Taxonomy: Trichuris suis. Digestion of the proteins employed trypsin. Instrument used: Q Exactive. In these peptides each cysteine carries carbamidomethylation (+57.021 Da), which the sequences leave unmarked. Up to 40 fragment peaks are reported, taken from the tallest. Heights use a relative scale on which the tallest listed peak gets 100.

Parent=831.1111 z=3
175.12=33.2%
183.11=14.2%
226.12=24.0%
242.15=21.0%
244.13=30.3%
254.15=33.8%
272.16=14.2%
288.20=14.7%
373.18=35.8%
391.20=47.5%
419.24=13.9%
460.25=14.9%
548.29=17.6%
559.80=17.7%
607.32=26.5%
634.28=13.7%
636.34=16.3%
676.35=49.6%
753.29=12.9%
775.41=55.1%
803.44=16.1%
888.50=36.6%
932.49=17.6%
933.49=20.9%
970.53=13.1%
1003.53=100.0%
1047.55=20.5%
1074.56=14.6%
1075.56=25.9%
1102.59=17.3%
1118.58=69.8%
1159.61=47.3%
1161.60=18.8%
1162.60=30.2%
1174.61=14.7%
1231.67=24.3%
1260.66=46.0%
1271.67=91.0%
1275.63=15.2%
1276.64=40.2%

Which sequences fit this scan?
LQVEHPITEAITGVDLVQQ(deam)MIR
Estimated confidence: fairly high, 95%

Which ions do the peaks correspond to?
175.12 (y1), 288.20 (y2), 419.24 (y3), 548.29 (y4), 676.35 (y5), 775.41 (y6), 888.50 (y7), 1003.53 (y8), 1102.59 (y9), 1159.61 (y10), 1260.66 (y11), 242.15 (b2), 607.32 (b5), 1047.55 (b9), 1118.58 (b10), 559.80 (b10++), 1231.67 (b11), 254.15 (int. ITG-H2O), 272.16 (int. ITG)

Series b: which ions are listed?
b2, b5, b9, b10 and b11.